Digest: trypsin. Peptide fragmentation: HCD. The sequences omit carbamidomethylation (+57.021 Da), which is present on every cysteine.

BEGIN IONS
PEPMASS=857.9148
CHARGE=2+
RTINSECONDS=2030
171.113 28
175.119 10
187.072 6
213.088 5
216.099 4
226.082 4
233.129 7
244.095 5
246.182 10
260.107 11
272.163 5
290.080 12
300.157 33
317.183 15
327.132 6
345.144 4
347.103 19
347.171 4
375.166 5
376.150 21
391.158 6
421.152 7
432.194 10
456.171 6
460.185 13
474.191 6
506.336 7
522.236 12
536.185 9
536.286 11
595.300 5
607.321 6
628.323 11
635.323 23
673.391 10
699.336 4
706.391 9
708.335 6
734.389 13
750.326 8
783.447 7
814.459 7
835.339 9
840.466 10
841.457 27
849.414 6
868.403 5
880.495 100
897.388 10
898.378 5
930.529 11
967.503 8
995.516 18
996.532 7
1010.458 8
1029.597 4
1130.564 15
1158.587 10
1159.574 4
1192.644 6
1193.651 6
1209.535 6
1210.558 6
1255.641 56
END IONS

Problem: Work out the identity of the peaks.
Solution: b2 = 171.11 | int. GE = 187.07 | int. DP = 213.09 | y2 = 246.18 | a3 = 272.16 | int. EC = 290.08 | b3 = 300.16 | int. DPGG = 327.13 | int. GEC = 347.10 | int. PGGY = 375.17 | int. PYD = 376.15 | int. CPY = 421.15 | a4 = 432.19 | b4 = 460.19 | y4 = 506.34 | int. PGGYF = 522.24 | int. CPYD = 536.19 | y11^2 = 628.32 | int. PGGYFI = 635.32 | y12-H2O^2 = 699.34 | y12^2 = 708.34 | y7 = 783.45 | b7 = 835.34 | precursor-NH3^2 = 849.41 | y8 = 880.50 | y9 = 995.52 | y10 = 1158.59 | y11 = 1255.64

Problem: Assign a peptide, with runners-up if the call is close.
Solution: {"LGECPYDPGGYFIVK": "firm, 99%"}